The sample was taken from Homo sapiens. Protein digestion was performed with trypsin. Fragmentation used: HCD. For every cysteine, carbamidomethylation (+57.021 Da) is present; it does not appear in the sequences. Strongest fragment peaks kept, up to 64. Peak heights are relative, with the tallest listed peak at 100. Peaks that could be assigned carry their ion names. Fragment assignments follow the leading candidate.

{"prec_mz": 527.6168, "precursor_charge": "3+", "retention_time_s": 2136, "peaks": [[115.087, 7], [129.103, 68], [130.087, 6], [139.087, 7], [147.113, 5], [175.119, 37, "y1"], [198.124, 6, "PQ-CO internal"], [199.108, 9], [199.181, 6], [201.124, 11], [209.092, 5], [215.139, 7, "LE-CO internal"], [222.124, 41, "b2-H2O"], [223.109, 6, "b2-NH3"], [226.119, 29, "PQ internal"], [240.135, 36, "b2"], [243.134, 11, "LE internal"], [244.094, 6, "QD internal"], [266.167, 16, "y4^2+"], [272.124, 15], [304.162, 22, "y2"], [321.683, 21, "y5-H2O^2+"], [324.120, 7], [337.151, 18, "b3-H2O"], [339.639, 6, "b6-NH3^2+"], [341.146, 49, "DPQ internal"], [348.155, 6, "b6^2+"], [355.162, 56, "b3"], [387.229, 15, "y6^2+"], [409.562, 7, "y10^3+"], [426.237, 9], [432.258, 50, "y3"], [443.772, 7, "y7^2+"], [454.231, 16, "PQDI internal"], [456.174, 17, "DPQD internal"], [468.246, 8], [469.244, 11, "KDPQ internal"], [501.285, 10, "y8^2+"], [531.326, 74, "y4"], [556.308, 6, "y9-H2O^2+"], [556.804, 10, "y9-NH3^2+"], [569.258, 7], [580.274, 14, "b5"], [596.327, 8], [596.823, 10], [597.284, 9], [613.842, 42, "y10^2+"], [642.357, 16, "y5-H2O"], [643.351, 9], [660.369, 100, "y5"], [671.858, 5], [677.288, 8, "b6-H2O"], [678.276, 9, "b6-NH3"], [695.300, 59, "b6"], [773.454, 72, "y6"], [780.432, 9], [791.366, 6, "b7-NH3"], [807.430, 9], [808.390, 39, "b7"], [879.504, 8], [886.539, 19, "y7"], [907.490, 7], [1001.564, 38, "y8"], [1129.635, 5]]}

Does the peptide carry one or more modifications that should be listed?
Yes, specifically cyclisation to pyroglutamate on the N-terminus.

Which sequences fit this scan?
1. (-17.03)-QKDPQDILEVKER (99%)